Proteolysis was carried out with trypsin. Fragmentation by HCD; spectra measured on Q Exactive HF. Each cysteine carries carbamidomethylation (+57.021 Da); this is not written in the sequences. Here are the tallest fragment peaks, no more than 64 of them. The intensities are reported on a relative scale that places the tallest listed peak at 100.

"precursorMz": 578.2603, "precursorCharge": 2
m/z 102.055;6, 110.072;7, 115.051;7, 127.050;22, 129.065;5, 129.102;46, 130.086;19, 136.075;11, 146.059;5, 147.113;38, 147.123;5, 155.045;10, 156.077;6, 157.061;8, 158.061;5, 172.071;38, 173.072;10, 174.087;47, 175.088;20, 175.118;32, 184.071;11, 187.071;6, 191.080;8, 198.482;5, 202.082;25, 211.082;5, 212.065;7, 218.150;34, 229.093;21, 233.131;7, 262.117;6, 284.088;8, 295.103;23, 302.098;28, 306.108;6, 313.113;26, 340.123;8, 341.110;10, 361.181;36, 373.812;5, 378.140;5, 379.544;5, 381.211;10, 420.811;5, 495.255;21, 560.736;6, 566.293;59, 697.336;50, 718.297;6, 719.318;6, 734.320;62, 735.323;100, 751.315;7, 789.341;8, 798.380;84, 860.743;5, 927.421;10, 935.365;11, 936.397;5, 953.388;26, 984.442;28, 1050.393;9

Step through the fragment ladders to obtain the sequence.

A precursor at m/z 578.2603 with charge 2+ means a neutral mass of 1154.506 Da.

y series | from C-terminus | start H2O + H+ (19.018):
y1 147.113: +128.095 = K
y2 218.150: +71.037 = A
y3 381.211: +163.061 = Y
y4 495.255: +114.044 = N
y5 566.293: +71.038 = A
y6 697.336: +131.043 = M
y7 798.380: +101.044 = T
y8 927.421: +129.041 = E
y9 984.442: +57.021 = G
Mass difference, last y ion to MH+: 171.07 = a gap that may be G + N (this step gives no order)

b ions read from the N-terminal end; the starting point is a proton (1.007):
b2 172.071: +171.064 = a gap that may be G + N (this step gives no order)
b3 229.093: +57.022 = G

Sequence with mass gaps: [gap 171.064]GETMANYAK.

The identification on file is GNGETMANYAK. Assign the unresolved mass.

Gap 171.064 -> GN (171.064)
The peptide's calculated mass is 1154.503 Da.

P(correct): 99%
Labelled peaks:
mz,ion
102.055,E immonium
129.102,y1-H2O+
130.086,y1-NH3+
136.075,Y immonium
147.113,y1+
155.045,b2-NH3+
172.071,b2+
211.082,b3-H2O+
212.065,b3-NH3+
218.150,y2+
229.093,b3+
340.123,b4-H2O+
341.110,b4-NH3+
381.211,y3+
495.255,y4+
566.293,y5+
697.336,y6+
798.380,y7+
927.421,y8+
984.442,y9+